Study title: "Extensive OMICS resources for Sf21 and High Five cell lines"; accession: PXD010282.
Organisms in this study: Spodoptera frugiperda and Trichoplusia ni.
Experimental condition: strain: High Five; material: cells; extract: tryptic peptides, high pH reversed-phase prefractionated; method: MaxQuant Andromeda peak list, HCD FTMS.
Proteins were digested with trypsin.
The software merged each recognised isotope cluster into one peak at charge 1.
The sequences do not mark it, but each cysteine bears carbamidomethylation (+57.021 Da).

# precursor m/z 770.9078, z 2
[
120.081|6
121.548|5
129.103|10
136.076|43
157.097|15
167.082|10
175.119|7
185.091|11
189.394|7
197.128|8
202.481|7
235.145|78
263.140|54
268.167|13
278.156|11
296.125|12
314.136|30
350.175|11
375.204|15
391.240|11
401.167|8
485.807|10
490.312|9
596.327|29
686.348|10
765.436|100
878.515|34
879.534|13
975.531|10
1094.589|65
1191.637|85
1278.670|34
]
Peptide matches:
- VYSPSQ[+0.9840]IGAFVLMK 0.98
Modifications: deamidation on Q6
Calculated monoisotopic mass: 1539.8007 Da
Cleavages seen: 8 of 13
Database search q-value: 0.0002
Order not fixed by the main ion series: V1-Y2, S5-Q6, G8-F10, M13-K14
Explained peaks:
- y2+ +MK, 278.156
- y3+ +L, 391.240
- y4+ +V, 490.312
- y7+ +GAF, 765.436
- y8+ +I, 878.515
- y10+ +SQ[+0.9840], 1094.589
- y11+ +P, 1191.637
- y11++, 596.327
- y12+ +S, 1278.670
- b2+ +VY, 263.140
- b3+ +S, 350.175
- y1-H2O+, 129.103
- a2+, 235.145
- internal SP-CO, 157.097
- internal SP-H2O, 167.082
- internal SP, 185.091
- internal PSQ[+0.9840]-H2O, 296.125
- internal PSQ[+0.9840], 314.136
- internal GAFV, 375.204
- internal SPSQ[+0.9840], 401.167
- Imm-F, 120.081
- Imm-Y, 136.076